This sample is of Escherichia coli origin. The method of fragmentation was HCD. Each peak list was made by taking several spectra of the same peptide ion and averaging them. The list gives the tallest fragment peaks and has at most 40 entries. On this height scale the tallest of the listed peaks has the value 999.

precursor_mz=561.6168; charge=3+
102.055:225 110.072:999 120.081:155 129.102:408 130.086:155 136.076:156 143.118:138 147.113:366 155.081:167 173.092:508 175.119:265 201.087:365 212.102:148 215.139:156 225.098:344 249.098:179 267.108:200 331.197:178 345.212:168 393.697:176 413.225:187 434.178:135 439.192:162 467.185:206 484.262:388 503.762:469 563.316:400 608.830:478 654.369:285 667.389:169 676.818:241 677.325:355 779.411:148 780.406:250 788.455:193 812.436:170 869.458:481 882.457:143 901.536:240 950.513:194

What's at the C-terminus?
Arginine (R).

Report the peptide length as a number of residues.
It contains 16 residues.

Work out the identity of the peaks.
102.055 -> imm(E), 110.072 -> imm(H), 173.092 -> a2+, 175.119 -> y1+, 201.087 -> b2+, 249.098 -> internal EH-H2O, 267.108 -> internal EH, 413.225 -> y3+, 439.192 -> a4+, 467.185 -> b4+, 484.262 -> y4+, 503.762 -> y10++, 608.830 -> y12++, 654.369 -> y6+, 677.325 -> b6+, 812.436 -> y8+, 869.458 -> y9+

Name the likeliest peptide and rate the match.
AEEHPLHGGTGIAHTR (prob. 0.99)

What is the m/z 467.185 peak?
The peak at m/z 467.185 is the ion b4+, which here means the first 4 residues (AEEH), charge 1+.

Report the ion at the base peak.
At m/z 110.072 the ion is imm(H), which denotes the immonium ion of histidine.

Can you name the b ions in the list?
b2, b4 and b6.

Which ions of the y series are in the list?
y1, y3, y4, y6, y8, y9, y10 and y12.